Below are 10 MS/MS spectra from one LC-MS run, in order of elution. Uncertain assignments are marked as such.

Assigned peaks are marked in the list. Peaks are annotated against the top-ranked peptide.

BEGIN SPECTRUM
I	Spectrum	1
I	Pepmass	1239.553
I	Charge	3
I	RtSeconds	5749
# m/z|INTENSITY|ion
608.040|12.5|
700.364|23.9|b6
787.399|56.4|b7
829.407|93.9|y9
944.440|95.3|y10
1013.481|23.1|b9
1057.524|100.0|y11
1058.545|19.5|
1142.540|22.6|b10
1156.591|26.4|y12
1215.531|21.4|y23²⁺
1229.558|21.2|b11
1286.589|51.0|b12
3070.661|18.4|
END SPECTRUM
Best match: ARTELESPEESGPPEDEEDAEDFVIDGGPEEAAAK as its M+1 isotope
Certainty: 90%
Modifications: none
From protein: Protein tyrosine phosphatase receptor type C-associated protein (Ptprcap, Q64697)
Order not shown by the fragments: A1-E6, P8-E9, P13-F23, G27-K35

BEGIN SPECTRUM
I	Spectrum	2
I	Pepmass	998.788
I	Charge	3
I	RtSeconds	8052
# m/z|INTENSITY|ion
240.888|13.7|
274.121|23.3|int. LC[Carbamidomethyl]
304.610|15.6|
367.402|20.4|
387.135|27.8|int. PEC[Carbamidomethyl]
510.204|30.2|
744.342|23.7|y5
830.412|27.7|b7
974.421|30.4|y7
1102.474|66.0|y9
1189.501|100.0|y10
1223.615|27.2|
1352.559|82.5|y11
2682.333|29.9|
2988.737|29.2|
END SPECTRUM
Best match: LLC[Carbamidomethyl]VAWSPVDPEC[Carbamidomethyl]IYSGADDFC[Carbamidomethyl]VYR as its M+2 isotope
Certainty: 90%
Modifications: carbamidomethylation on C3, carbamidomethylation on C13 and carbamidomethylation on C22
From protein: Gem-associated protein 5 (Gemin5, Q8BX17)
Order not shown by the fragments: L1-S7, P8-I14, G17-A18, F21-R25

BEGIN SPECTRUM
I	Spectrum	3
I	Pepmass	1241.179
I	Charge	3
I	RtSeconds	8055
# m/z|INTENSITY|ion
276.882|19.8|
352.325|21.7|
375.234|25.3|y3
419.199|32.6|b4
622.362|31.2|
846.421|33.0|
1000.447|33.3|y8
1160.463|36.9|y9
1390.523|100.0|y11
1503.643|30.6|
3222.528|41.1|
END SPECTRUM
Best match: FGVDMPDDYEDENLYEGLNLDDC[Carbamidomethyl]SMYEDISR as its M+2 isotope
Certainty: 55%
Lower-ranked matches: other 45%

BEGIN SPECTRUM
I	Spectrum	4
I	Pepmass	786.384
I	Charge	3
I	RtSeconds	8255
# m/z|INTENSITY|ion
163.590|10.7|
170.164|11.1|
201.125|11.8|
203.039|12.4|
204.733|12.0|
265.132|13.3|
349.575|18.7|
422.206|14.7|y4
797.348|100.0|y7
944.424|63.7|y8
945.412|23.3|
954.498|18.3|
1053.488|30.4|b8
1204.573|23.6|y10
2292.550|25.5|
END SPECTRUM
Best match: IQYYQLDEVFIFPYDMGSK as its M+1 isotope
Certainty: 90%
Modifications: none
From protein: Palmitoyltransferase ZDHHC6 (Zdhhc6, Q9CPV7)
Order not shown by the fragments: I1-E8, F10-I11, P13-D15, M16-K19

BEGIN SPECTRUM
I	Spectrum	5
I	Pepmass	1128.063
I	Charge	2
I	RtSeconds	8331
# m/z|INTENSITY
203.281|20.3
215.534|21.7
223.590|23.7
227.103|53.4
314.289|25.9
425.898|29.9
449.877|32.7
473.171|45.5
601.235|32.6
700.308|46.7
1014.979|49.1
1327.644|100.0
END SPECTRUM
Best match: none found

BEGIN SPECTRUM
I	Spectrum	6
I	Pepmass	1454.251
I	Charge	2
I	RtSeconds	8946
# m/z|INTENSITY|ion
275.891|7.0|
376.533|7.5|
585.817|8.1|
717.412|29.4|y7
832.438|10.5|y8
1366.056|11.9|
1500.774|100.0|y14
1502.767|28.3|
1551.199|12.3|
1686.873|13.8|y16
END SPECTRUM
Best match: GLYGINEDVFLSVPC[Carbamidomethyl]ILGQN[Deamidated]GISDVVK
Certainty: 60%
Lower-ranked matches: other 40%

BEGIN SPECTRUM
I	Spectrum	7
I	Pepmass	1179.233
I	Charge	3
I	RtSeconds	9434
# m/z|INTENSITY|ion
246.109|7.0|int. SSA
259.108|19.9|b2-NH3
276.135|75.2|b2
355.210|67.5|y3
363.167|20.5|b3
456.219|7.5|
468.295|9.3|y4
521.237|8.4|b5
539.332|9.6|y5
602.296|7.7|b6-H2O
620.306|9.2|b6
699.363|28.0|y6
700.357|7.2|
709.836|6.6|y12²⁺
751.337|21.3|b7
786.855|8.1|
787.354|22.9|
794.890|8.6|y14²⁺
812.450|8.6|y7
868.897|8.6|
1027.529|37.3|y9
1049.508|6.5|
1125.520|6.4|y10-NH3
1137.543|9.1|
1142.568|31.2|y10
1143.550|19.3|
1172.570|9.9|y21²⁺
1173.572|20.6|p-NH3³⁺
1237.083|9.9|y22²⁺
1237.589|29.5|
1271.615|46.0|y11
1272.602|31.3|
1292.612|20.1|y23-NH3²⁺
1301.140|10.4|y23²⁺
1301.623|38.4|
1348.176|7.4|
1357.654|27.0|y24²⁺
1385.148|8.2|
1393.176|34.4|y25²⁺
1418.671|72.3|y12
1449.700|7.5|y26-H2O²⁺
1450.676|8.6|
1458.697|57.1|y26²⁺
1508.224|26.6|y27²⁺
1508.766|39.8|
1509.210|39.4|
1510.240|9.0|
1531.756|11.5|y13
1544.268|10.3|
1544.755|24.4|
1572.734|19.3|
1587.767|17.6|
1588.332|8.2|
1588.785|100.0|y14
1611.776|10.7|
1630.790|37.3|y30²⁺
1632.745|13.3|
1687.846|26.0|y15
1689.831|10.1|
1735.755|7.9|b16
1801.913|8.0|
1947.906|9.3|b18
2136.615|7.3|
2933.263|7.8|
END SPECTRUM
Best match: FQSSAVMALQEASEAYLVGLFEDTNLC[Carbamidomethyl]AIHAK + a sodium ion in place of a proton (+21.982 Da) (site open)
Certainty: 90%

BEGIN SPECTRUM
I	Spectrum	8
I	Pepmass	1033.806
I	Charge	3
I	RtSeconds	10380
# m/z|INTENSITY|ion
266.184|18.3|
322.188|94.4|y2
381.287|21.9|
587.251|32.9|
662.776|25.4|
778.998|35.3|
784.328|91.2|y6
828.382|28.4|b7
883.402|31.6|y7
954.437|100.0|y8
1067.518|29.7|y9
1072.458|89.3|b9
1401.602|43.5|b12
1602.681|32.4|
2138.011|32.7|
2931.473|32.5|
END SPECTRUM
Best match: M[Oxidation]DLIDLE[Dehydrated]DETIDAEVMNSLAVTMDDFR
Certainty: 10%
Lower-ranked matches: M[Oxidation]D[Dehydrated]LIDLEDETIDAEVMNSLAVTMDDFR 10%; M[Oxidation]DLID[Dehydrated]LEDETIDAEVMNSLAVTMDDFR 10%; other 70%

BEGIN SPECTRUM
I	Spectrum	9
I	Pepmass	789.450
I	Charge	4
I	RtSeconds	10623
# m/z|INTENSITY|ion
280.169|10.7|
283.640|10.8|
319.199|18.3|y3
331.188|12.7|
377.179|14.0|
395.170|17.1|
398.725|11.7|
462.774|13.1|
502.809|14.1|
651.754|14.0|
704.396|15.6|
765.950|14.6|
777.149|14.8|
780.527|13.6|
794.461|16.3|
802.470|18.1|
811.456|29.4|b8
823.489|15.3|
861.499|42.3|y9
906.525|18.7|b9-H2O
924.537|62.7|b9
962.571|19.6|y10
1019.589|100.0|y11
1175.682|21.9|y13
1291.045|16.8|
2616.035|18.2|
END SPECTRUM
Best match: EPVSLTLALLLGGLTMGGIAAGVGTGTTALVATK as its M+1 isotope
Certainty: 60%
Lower-ranked matches: other 40%

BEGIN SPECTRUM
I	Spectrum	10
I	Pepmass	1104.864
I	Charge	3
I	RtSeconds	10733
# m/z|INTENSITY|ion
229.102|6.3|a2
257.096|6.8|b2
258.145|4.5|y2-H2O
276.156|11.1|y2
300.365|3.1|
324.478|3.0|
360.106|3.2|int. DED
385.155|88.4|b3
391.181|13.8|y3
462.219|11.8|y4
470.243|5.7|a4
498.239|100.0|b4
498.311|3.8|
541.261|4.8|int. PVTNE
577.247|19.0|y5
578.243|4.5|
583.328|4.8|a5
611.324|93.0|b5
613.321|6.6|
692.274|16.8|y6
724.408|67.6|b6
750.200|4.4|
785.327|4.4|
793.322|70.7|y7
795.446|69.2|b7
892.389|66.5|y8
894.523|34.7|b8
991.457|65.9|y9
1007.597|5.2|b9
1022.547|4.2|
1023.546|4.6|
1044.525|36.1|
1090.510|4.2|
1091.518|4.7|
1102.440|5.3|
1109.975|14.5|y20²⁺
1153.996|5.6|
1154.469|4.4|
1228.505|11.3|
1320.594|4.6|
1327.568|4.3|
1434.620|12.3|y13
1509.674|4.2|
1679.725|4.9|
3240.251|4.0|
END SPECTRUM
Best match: C[Pyro-carbamidomethyl]LQLILAVLSPVTNEDEDDNVVVTDDADEK
Certainty: 75%
Lower-ranked matches: other 25%

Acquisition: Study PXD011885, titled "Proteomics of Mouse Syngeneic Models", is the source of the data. The sample comes from Mus musculus. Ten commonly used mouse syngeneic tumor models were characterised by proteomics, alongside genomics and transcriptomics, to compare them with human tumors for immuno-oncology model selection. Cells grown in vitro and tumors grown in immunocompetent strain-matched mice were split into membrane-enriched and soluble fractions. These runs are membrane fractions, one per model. Experimental condition: strain: A20; tumor type: B cell lymphoma; extract: membrane-enriched fraction. Protease: trypsin. Fragment spectra were generated by HCD and measured on Q Exactive.